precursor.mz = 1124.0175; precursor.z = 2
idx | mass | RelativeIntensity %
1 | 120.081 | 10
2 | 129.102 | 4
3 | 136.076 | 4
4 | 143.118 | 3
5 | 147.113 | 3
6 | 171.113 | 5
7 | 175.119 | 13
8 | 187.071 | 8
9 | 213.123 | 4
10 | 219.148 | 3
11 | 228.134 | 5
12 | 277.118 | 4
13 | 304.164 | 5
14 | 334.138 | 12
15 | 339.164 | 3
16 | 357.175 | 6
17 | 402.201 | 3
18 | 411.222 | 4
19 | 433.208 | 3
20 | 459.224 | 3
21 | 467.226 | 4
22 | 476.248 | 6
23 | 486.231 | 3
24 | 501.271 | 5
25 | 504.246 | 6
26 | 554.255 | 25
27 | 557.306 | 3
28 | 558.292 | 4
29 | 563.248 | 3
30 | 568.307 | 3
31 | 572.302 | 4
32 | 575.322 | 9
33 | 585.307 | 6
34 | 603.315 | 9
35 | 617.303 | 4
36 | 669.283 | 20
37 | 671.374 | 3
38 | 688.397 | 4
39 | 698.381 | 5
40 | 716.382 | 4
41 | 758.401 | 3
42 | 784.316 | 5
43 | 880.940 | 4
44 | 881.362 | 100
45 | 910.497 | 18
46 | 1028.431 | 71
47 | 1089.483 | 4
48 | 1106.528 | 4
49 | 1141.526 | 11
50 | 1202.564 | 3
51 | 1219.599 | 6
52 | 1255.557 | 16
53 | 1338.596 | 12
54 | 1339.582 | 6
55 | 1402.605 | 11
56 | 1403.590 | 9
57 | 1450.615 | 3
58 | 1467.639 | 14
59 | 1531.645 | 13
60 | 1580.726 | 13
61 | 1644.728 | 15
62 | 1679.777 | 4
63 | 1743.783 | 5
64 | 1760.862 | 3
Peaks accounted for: 881.362 is y(7); 1028.431 is y(8); 554.255 is y(4); 669.283 is y(5); 1255.557 is y(10); 1644.728 is y(13); 1467.639 is y(12)-CH4SO; 175.119 is y(1); 1580.726 is y(13)-CH4SO; 1531.645 is y(12); 1338.596 is y(11)-CH4SO; 334.138 is int GEF; 1141.526 is y(9); 1402.605 is y(11); 120.081 is imm F; 575.322 is a(6); 603.315 is b(6); 187.071 is int GE; 1219.599 is b(11); 585.307 is b(6)-H2O; 476.248 is a(5); 357.175 is b(4); 504.246 is b(5); 784.316 is y(6); 304.164 is y(2); 171.113 is b(2); 1743.783 is y(14); 698.381 is b(7)-H2O; 228.134 is b(3); 136.076 is imm Y; 467.226 is y(3); 1106.528 is b(10); 277.118 is int EF; 1089.483 is b(10)-NH3; 433.208 is int GEFV; 486.231 is b(5)-H2O; 143.118 is a(2); 1202.564 is b(11)-NH3; 339.164 is b(4)-H2O
Peptide call: GLGEFVLEM(+15.99)NIFPDDSYER
P(correct): 99%
PTMs: oxidation on M9 | Formula: C100H147N23O34S | Calculated mass: 2246.0202 Da | Precursor mass error: +0.1 ppm | Matched intensity: 81% | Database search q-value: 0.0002 | Observed mass: 2246.020 Da | Residues the ladder does not order: G1-L2

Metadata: Proteins were subjected to digestion with trypsin. The experiment used HCD for fragmentation.